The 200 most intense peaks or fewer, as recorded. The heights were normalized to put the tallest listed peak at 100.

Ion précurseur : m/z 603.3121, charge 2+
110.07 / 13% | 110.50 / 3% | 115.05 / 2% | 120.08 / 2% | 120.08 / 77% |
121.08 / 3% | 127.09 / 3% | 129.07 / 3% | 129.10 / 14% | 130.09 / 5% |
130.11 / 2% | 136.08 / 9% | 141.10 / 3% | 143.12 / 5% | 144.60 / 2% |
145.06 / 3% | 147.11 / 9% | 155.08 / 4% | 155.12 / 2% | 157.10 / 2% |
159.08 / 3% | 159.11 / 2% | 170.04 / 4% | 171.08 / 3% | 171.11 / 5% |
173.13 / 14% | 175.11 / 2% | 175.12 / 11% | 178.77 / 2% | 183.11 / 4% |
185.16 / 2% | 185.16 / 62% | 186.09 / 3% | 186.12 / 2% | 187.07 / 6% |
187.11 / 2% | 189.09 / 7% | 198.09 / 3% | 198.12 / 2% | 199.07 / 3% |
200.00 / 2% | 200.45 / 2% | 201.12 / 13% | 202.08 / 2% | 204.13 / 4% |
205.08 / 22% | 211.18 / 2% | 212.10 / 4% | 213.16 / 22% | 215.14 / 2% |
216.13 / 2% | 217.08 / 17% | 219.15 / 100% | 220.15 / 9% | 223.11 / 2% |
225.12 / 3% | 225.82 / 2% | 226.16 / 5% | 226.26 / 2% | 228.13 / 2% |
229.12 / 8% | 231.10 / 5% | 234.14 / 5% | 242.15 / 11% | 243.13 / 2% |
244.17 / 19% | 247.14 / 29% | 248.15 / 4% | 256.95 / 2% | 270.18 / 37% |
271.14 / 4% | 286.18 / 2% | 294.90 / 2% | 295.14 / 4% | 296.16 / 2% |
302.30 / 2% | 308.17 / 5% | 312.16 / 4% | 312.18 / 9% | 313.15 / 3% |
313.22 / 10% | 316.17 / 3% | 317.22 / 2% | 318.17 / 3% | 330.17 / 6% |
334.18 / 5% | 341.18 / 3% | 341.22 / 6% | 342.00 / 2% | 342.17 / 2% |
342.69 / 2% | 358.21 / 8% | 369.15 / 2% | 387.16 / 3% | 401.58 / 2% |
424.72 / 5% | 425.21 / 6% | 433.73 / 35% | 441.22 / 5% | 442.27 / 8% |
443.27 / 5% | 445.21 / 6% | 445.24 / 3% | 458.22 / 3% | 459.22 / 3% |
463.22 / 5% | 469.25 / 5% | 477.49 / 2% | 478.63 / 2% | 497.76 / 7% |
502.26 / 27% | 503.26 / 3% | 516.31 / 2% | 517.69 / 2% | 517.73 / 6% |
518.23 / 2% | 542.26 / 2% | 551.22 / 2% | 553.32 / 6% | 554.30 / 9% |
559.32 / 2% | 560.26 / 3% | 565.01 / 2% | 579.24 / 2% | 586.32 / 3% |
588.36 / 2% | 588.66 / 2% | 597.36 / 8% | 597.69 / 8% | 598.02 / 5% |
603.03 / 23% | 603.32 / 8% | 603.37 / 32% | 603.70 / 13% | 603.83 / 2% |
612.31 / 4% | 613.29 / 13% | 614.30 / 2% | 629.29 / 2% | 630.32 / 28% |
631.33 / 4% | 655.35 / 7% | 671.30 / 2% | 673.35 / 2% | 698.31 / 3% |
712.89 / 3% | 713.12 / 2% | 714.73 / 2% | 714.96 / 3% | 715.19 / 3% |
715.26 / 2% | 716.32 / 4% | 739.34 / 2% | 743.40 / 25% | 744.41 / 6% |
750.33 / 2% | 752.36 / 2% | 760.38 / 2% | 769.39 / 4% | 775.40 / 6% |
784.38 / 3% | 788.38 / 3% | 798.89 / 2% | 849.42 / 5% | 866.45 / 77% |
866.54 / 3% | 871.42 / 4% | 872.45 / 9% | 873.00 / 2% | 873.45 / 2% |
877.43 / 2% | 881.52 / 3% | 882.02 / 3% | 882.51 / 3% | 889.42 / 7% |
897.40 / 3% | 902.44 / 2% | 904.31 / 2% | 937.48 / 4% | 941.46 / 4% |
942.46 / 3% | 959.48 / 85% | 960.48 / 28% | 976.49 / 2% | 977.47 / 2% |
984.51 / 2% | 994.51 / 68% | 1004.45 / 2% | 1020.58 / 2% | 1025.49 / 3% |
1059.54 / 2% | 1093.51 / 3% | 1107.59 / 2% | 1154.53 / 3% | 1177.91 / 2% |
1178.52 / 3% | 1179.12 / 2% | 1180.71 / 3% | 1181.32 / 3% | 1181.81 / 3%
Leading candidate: FVSEIQGSNPK (confidence 99%)
PTMs: none; Calculated monoisotopic mass: 1204.6088 Da; Matched intensity: 37%; Bond coverage: 9 of 10; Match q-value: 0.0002; Protein match: Malate dehydrogenase (A0A0F7STL3); Measured neutral mass: 1204.610 Da; Residues the ladder does not order: F1-V2
Fragment assignments: 120.08 immonium F, 121.08 immonium F M+1, 129.10 y(1)-18, 130.09 y(1)-17, 130.11 y(1)-18 M+1, 147.11 y(1), 219.15 a(2), 220.15 a(2) M+1, 226.16 y(2)-18, 244.17 y(2), 247.14 b(2), 248.15 b(2) M+1, 312.16 int SEI-18, 316.17 b(3)-18, 330.17 int SEI, 334.18 b(3), 341.18 y(3)-17, 358.21 y(3), 387.16 int QGSN, 445.21 b(4)-18, 445.24 y(4), 458.22 int SEIQ, 463.22 b(4), 502.26 y(5), 503.26 y(5) M+1, 612.31 y(6)-18, 613.29 y(6)-17, 614.30 y(6)-17 M+1, 630.32 y(6), 631.33 y(6) M+1, 743.40 y(7), 744.41 y(7) M+1, 872.45 y(8), 873.45 y(8) M+1, 941.46 y(9)-18, 942.46 y(9)-18 M+1, 959.48 y(9), 960.48 y(9) M+1

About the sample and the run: The sample originates from Phaffia rhodozyma. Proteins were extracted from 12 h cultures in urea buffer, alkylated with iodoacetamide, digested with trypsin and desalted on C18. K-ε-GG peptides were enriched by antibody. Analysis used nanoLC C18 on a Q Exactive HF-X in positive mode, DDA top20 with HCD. Sample conditions: strain: CBS 6938; genotype: wild type; material: cells; time: 12 h culture; extract: K-ε-GG ubiquitin remnant peptide enrichment. The proteins underwent trypsin digestion. The instrument in this experiment was Q Exactive HF-X; ions were fragmented by HCD.